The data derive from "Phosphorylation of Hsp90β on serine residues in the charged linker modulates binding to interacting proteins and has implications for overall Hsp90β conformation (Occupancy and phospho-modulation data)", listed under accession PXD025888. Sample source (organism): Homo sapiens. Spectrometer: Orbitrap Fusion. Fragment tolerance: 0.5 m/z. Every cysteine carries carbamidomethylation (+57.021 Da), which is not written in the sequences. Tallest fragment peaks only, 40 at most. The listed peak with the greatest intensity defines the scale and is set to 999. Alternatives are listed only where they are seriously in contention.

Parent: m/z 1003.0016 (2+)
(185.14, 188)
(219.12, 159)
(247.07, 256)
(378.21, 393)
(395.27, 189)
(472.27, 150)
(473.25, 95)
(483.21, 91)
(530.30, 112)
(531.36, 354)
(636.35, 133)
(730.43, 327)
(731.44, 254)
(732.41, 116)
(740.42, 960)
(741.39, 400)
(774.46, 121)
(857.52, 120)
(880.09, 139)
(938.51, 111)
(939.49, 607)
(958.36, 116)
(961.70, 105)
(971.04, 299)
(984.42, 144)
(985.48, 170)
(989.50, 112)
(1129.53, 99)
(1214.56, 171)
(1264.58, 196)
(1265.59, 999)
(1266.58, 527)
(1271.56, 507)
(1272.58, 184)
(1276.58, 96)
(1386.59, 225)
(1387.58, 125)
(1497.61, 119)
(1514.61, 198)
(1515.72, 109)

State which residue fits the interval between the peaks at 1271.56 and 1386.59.
Between the peaks lies a gap of 115.03, matching aspartate (D), for which the residue mass is 115.03.

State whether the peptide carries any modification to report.
Yes, this peptide has oxidation on M1, a heavy SILAC label on K15 and a heavy SILAC label on R18.

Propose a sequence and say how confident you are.
M[+15.9949]VMIQDGPQNTGADK[+8.0142]PLR[+10.0083]
Chance of being right: 98%
Other candidates: none close

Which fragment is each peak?
185.14: y1 +R[+10.0083]
395.27: y3 +PL
531.36: y4 +K[+8.0142]
774.46: y7 +GAD
989.50: y9 +NT
1214.56: y11 +PQ
1271.56: y12 +G
636.35: y12^2
1386.59: y13 +D
1514.61: y14 +Q
880.09: y16^2 +MI
247.07: b2 +M[+15.9949]V
378.21: b3 +M
857.52: y8-H2O
1497.61: y14-NH3
219.12: a2
1272.58: y12 M+1
1387.58: y13 M+1
1515.72: y14 M+1

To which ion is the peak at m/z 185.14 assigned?
You are looking at y1 at m/z 185.14, which corresponds to the last residue (R), charge 1+.

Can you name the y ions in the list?
y1, y3, y4, y7, y9, y11, y12, y13, y14 and y16.

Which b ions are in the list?
b2 and b3.

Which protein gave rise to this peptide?
Far upstream element-binding protein 1 (FUBP1, Q96AE4), residues 219 to 236.